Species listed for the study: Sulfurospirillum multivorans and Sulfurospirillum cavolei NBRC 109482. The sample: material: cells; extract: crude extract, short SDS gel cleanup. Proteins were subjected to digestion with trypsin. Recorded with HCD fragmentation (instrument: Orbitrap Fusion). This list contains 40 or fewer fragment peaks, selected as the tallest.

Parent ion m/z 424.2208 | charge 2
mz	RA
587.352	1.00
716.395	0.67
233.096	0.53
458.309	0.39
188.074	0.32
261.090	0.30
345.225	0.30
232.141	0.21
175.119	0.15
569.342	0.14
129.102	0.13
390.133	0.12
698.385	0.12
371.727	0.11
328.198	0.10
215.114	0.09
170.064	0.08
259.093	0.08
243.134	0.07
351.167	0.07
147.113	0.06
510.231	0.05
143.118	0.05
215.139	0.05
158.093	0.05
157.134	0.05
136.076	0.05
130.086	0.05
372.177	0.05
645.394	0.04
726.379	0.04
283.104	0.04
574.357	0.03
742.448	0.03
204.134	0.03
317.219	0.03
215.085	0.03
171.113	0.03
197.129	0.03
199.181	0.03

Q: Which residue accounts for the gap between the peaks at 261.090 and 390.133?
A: The gap amounts to 129.043; the matching residue is glutamate (E) at residue mass 129.043.

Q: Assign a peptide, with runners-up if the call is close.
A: MEEIIGR
Reliability: confident, 99%

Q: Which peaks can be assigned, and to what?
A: {"y5": 587.352, "y6": 716.395, "a2": 233.096, "y4": 458.309, "b2": 261.090, "y3": 345.225, "y2": 232.141, "y1": 175.119, "y5-H2O": 569.342, "b3": 390.133, "y6-H2O": 698.385, "y3-NH3": 328.198, "y2-NH3": 215.114, "EE internal": 259.093, "EI internal": 243.134, "IG-CO internal": 143.118, "EI-CO internal": 215.139, "y1-NH3": 158.093, "EEI internal": 372.177, "IG internal": 171.113}

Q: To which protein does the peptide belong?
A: Glutamate synthase [NADPH] large chain (gltB, A0AA86DZ09, Sulfurospirillum multivorans), residues 1163 to 1169.

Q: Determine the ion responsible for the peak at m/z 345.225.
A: Peak at m/z 345.225, assigned y3: the last 3 residues (IGR), charge 1+.

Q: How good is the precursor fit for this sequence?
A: The calculated m/z is 424.2207, so the error is +0.1 ppm.